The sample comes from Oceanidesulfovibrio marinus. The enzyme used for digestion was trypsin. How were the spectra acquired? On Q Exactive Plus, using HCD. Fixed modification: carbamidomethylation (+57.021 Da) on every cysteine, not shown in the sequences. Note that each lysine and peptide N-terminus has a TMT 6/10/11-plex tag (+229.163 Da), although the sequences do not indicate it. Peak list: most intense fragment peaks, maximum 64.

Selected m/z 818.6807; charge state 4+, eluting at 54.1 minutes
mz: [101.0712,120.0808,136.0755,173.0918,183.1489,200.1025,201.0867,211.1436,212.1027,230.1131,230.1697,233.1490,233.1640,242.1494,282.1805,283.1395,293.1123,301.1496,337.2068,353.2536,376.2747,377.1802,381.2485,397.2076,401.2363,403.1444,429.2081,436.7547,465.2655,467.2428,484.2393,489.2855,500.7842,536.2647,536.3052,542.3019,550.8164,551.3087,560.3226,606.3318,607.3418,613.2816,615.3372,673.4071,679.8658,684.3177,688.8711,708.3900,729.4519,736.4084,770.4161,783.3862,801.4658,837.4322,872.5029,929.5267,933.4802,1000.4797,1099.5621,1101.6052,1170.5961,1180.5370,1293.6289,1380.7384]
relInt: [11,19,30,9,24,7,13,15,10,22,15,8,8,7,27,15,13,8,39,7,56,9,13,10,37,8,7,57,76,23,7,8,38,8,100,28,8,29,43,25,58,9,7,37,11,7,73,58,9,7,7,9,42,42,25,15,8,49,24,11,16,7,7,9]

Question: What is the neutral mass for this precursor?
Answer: First m/z − 1.00728, then × 4: 3270.694 Da.

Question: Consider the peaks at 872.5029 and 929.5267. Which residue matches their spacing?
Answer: Observed difference: 57.0238. Matching residue: glycine (G). Residue mass: 57.0215.

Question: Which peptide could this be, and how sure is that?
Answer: STAALQAGATQFIAESDPIAVYETACK
Est. probability: 99%

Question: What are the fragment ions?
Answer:
- imm. Q, 101.0712
- imm. F, 120.0808
- imm. Y, 136.0755
- int TA, 173.0918
- int PI-CO, 183.1489
- int QA, 200.1025
- int AE, 201.0867
- int PI, 211.1436
- int TQ-H2O, 212.1027
- int TQ, 230.1131
- intact tag, 230.1697
- int LQ, 242.1494
- int PIA, 282.1805
- int ATQ-H2O, 283.1395
- int YE, 293.1123
- int ATQ, 301.1496
- y1, 376.2747
- int TQF, 377.1802
- int PIAV, 381.2485
- int DPIA, 397.2076
- int AESD, 403.1444
- b3, 489.2855
- y2, 536.3052
- b4, 560.3226
- y3, 607.3418
- b5, 673.4071
- y4, 708.3900
- y12-NH3 2+, 783.3862
- b6, 801.4658
- y5, 837.4322
- b7, 872.5029
- b8, 929.5267
- y7, 1099.5621
- b10, 1101.6052
- y8, 1170.5961
- y10, 1380.7384

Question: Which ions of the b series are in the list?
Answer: b3, b4, b5, b6, b7, b8 and b10.

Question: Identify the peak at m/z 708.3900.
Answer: m/z 708.3900 is assigned as y4, that is, the last 4 residues (TACK), charge 1+.